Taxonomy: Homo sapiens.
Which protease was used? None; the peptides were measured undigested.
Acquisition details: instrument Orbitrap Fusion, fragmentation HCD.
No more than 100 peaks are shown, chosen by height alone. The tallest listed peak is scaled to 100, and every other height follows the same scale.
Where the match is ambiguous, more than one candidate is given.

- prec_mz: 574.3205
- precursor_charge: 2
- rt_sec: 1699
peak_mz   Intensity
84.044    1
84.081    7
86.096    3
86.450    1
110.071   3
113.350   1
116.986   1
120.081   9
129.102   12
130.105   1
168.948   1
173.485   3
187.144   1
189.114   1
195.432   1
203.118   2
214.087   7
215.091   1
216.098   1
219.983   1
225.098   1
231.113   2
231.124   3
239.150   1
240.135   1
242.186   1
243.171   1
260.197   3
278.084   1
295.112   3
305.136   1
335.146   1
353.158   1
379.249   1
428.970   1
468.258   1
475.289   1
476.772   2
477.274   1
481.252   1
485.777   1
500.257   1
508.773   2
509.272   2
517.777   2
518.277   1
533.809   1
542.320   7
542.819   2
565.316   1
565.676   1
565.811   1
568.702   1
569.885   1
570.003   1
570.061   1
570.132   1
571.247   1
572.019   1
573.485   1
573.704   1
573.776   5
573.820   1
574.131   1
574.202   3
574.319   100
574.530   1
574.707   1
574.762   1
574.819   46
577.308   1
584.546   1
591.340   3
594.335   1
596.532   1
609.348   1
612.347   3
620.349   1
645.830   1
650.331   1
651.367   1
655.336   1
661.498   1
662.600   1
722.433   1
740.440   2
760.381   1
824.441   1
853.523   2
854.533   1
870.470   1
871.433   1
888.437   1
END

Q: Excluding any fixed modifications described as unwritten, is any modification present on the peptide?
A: Yes. To be listed: oxidation on M2.

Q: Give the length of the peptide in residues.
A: Residue count: 9.

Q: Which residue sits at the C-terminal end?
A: That is leucine or isoleucine (L/I).

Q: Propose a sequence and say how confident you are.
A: FM(ox)IKHSQKL
Probability: 0.99

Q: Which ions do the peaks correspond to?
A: 260.197 y2; 475.289 y4; 612.347 y5; 740.440 y6; 853.523 y7; 295.112 b2; 760.381 b6; 888.437 b7; 508.773 b8++; 242.186 y2-H2O; 243.171 y2-NH3; 594.335 y5-H2O; 722.433 y6-H2O; 231.113 b2-CH4SO; 609.348 b5-CH4SO; 655.336 b5-H2O; 824.441 b7-CH4SO; 500.257 b8-NH3++; 542.320 parent-CH4SO++; 565.316 parent-H2O++; 574.319 parent++; 335.146 HSQ-H2O internal; 353.158 HSQ internal; 481.252 KHSQ internal; 84.044 Imm-Q-NH3; 84.081 Imm-K-NH3; 86.096 Imm-L/I; 110.071 Imm-H; 120.081 Imm-F; 509.272 b8++ iso1; 542.819 parent-CH4SO++ iso1; 854.533 y7 iso1

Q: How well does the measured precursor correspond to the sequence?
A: By calculation the m/z is 574.3183, which means an error of +3.9 ppm.

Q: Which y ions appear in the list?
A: y2, y4, y5, y6 and y7.

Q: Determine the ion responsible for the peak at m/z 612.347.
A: The m/z 612.347 peak is y5, meaning the last 5 residues (HSQKL), charge 1+.

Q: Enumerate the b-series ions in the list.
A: b2, b6, b7 and b8.